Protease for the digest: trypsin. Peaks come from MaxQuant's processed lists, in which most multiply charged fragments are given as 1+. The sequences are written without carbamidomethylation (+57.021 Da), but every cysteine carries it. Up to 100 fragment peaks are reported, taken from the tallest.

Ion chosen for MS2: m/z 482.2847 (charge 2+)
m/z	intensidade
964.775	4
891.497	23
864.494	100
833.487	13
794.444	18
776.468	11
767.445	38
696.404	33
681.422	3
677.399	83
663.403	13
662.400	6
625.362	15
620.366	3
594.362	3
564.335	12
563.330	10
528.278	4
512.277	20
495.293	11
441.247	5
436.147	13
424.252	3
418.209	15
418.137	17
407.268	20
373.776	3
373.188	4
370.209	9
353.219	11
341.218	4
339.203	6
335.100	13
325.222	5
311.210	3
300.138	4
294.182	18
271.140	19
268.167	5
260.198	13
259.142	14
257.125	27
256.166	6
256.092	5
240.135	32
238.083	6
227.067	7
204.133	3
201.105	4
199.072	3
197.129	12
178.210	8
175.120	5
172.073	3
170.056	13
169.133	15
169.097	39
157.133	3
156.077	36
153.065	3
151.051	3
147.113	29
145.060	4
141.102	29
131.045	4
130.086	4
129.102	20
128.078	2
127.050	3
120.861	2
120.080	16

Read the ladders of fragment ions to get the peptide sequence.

The neutral mass of the precursor (m/z 482.2847, 2+) is 962.555 Da.

Series: y; read from: C-terminus; start: water plus a proton (19.018):
y1 156.077: +137.059 = H
y2 257.125: +101.048 = T
y3 370.209: +113.084 = L/I
y4 441.247: +71.038 = A
y5 512.277: +71.030 = A
y6 625.362: +113.085 = L/I
y7 696.404: +71.042 = A
y8 767.445: +71.041 = A
y9 864.494: +97.049 = P
The whole peptide (MH+) lies 99.07 above the last y ion, matching V

b-ion ladder, read starting at the N-terminus, from a single proton (1.007):
b2 197.129: +196.122 = a gap (could be P + V, in either order)
b3 268.167: +71.038 = A
b4 339.203: +71.036 = A
b ion 594.362: +255.159 = a gap (could be R + V, in either order)
Last b -> MH+ - H2O (whole peptide): 351.19 = a gap of unknown composition

The matched peptide is VPAALAALTH, calculated mass 962.555 Da. Caveat: nothing in these steps tells L from I.

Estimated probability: 0.99
Assignments:
ion	m/z
y1 +H	156.077
y2 +T	257.125
y3 +L	370.209
y4 +A	441.247
y5 +A	512.277
y6 +L	625.362
y7 +A	696.404
y8 +A	767.445
y9 +P	864.494
b2 +VP	197.129
b3 +A	268.167
b4 +A	339.203
b7 +LAA	594.362
a2	169.133
a4	311.210
internal-PAA	240.135
internal-AAL	256.166
internal-PAAL	353.219
internal-PAALAA	495.293